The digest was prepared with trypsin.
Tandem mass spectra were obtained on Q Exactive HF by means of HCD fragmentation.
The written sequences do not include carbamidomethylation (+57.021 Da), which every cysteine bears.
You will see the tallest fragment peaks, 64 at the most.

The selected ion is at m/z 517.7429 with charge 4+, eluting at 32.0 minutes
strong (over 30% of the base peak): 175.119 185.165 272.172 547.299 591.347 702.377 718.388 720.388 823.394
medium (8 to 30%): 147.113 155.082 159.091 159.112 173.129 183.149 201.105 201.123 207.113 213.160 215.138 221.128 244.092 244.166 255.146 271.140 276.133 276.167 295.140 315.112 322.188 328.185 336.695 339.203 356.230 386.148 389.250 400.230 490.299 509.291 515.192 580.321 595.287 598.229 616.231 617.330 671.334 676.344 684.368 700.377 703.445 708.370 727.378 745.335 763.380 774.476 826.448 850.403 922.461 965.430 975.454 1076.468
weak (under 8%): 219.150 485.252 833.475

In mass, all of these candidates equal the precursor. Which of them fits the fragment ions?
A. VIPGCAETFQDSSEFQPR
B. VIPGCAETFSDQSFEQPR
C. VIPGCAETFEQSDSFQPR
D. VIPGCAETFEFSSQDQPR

Selected: A, VIPGCAETFQDSSEFQPR. Matched b and y ions: 10 for A, 7 for B, 6 for C and 5 for D.

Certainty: firm
Peak identities: a2 at 185.165 | y4 at 547.299 | y2 at 272.172 | y1 at 175.119 | y8 at 965.430 | b2 at 213.160 | y6 at 763.380 | int PGCAE at 515.192 | y5 at 676.344 | y3 at 400.230 | y7 at 850.403 | int PGC at 315.112 | int PGCA at 386.148 | y2-NH3 at 255.146 | b9 at 975.454 | y9-NH3 at 1076.468